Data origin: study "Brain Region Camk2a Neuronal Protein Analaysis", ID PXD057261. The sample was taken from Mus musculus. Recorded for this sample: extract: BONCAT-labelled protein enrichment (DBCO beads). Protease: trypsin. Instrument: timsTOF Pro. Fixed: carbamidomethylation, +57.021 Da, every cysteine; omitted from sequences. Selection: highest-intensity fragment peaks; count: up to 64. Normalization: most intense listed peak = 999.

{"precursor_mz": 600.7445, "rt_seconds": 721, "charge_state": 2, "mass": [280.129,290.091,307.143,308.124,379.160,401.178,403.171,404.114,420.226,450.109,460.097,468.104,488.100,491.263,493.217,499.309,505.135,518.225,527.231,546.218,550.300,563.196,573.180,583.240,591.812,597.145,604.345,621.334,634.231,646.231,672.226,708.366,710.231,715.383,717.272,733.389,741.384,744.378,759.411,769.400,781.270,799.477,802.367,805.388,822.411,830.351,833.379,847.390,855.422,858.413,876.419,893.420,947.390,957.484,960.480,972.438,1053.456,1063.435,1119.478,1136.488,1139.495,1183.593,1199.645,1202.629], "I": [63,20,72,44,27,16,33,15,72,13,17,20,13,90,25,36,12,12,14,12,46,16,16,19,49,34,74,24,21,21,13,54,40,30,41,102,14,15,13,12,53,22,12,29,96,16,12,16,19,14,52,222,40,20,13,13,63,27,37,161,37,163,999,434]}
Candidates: {"M(+15.99)CCELALCK": "confident"}
Theoretical neutral mass: 1199.4807 Da
Intensity explained: 26%
Cleavages seen: 7 of 8
Protein's organism: Mus musculus
Neutral mass: 1199.474 Da
Order not fixed by the main ion series: C8-K9
Fragment matches: [(307.143, "y(2)"), (420.226, "y(3)"), (491.263, "y(4)"), (604.345, "y(5)"), (733.389, "y(6)"), (893.420, "y(7)"), (1053.456, "y(8)"), (527.231, "y(8)++"), (468.104, "b(3)"), (597.145, "b(4)"), (710.231, "b(5)"), (781.270, "b(6)"), (715.383, "y(6)-H2O"), (518.225, "y(8)-H2O++"), (646.231, "b(5)-CH4SO"), (717.272, "b(6)-CH4SO"), (830.351, "b(7)-CH4SO"), (450.109, "CCE internal"), (563.196, "CCEL internal")]